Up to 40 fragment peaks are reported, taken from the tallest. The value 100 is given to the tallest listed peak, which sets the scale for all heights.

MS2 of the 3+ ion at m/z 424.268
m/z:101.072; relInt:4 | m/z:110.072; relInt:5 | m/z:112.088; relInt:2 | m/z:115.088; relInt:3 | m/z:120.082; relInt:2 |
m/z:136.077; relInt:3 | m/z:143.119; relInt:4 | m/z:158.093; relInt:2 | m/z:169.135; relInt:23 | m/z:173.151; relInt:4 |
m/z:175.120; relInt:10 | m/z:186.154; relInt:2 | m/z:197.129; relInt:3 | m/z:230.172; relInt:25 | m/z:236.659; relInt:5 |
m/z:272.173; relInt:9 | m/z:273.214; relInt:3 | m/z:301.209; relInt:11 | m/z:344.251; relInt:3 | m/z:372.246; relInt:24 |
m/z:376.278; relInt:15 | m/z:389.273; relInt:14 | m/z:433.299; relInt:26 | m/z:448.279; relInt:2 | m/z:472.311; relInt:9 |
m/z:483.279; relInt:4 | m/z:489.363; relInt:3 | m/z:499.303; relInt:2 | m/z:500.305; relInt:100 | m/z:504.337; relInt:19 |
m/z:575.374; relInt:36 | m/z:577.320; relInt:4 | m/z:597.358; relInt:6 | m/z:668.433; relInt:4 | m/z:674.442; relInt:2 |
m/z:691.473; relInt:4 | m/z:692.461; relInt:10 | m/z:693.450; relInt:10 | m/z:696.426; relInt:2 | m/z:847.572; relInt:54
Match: (+229.16)-AAQPVAAGK(+229.16) [99%]
Monoisotopic mass: 1269.7811 Da; Matched intensity: 67%; Bond coverage: 8 of 8; From protein: Thiol:disulfide interchange protein (H16_A0161, Q0KFA8); Taxon: Cupriavidus necator; Order taken from the database: none
Assignments:
b3: 500.305
y4: 575.374
y2: 433.299
intact tag: 230.172
b2: 372.246
int. PV-28: 169.135
y3: 504.337
y1: 376.278
b1: 301.209
a3: 472.311
b4: 597.358
a5: 668.433
b3-17: 483.279
imm(Q): 101.072
a1: 273.214
a2: 344.251
int. PV: 197.129
y5: 674.442
b5: 696.426

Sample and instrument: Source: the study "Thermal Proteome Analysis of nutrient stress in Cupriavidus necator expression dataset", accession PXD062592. The sample was sourced from Cupriavidus necator H16. Sample details: strain: H16; material: cells. Peptides were produced with trypsin as the protease. Note that the instrument was Q Exactive. Note that fragments of known charge are reported as if singly charged.